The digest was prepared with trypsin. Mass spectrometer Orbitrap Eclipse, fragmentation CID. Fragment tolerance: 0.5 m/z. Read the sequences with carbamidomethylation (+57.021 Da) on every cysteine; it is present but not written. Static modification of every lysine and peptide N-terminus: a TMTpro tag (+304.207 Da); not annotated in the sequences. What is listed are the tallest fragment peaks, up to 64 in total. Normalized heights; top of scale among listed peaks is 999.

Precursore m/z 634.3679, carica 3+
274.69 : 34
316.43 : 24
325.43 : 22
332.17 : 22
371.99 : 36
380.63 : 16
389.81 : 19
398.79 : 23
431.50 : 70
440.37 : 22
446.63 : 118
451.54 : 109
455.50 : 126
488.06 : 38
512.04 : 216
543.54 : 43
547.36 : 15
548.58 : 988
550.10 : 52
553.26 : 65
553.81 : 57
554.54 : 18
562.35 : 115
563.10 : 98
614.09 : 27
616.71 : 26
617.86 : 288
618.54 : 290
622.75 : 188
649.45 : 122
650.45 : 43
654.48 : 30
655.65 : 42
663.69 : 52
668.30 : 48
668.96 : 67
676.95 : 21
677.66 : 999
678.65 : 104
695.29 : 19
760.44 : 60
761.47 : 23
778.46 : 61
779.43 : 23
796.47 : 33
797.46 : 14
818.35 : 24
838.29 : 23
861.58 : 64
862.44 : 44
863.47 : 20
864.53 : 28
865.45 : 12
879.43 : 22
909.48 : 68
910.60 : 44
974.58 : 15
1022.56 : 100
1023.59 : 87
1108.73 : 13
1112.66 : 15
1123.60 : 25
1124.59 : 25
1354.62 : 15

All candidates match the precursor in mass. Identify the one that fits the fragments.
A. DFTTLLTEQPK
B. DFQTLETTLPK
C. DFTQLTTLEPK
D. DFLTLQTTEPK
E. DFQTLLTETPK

E; DFQTLLTETPK.

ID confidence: 99%
Fragment assignments:
y2	548.58
y2++	274.69
y3	649.45
y5	879.43
y5++	440.37
b4	796.47
b5	909.48
b5++	455.50
b6	1022.56
b6++	512.04
b7	1123.60
b7++	562.35
b9++	677.66
y4-H2O	760.44
b8-H2O++	617.86
y3 13C	650.45
b4 13C	797.46
b5 13C	910.60